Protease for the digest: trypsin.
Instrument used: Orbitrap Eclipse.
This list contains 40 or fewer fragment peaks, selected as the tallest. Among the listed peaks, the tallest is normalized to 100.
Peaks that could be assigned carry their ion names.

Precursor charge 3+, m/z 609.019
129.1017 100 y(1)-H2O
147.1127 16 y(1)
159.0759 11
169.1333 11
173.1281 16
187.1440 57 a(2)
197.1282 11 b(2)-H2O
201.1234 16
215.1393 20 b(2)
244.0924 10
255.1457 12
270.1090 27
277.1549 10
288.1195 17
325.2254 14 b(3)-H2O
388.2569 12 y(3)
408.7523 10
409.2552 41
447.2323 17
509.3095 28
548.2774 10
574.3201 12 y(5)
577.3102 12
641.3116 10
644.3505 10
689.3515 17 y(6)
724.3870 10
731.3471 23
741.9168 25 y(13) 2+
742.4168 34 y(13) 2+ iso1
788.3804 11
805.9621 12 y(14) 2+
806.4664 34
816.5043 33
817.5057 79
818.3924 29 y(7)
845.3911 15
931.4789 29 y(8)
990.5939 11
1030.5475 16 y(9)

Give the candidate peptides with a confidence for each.
TLKPVKQVLEDADLQK
Chance of being right: 0.99
Also possible: none in contention